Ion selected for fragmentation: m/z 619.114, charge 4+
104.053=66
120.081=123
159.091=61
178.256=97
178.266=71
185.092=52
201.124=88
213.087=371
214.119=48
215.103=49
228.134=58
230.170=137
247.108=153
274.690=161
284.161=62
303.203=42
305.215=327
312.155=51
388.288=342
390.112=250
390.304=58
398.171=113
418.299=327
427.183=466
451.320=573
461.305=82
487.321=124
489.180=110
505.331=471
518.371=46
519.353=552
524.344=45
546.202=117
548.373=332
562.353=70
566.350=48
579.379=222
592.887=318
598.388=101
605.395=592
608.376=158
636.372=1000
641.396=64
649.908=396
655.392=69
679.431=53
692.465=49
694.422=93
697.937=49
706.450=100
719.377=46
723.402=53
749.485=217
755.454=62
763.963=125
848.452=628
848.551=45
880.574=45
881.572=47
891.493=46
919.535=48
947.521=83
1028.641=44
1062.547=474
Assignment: (+304.21)-ISMPDVDLNFK(+304.21)GPK(+304.21)
Confidence: 0.99
PTMs: a TMTpro tag on the N-terminus, a TMTpro tag on K11 and a TMTpro tag on K14 | Chemical formula: C94[13C]21H188N20[15N]6O30S | Calculated mass: 2472.4232 Da | Cleavages seen: 12 of 13 | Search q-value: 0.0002 | Protein match: AHNAK nucleoprotein (Ahnak, E9Q616) | Protein positions: 1893-1906 | Protein's organism: Mus musculus | Neutral mass: 2472.427 Da
Peak labels:
y1 +K(+304.21): 451.32
y2 +P: 548.37
y2²⁺: 274.69
y3 +G: 605.40
y3²⁺: 303.20
y4²⁺ +K(+304.21): 519.35
y5²⁺ +F: 592.89
y6²⁺ +N: 649.91
y7²⁺ +L: 706.45
y8²⁺ +D: 763.96
y11²⁺ +PDV: 919.54
b1 +(+304.21)-I: 418.30
b2 +S: 505.33
b3 +M: 636.37
b5 +PD: 848.45
b6 +V: 947.52
b7 +D: 1062.55
y6-NH3²⁺: 641.40
y7-NH3²⁺: 697.94
y8-NH3²⁺: 755.45
b2-H2O: 487.32
a1: 390.30
a3: 608.38
int. PD-CO: 185.09
int. PD: 213.09
int. DV: 215.10
int. LN: 228.13
int. PDV: 312.16
int. PDVD: 427.18
int. NFK(+304.21): 694.42
Imm-M: 104.05
Imm-F: 120.08
whole tag: 305.22

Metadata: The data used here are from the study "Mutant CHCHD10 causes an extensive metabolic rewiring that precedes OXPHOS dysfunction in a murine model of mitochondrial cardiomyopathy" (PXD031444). The specimen is from Mus musculus. Experimental condition: material: heart. The proteins underwent trypsin digestion. The spectra come from Orbitrap Fusion Lumos, and fragmentation was by HCD.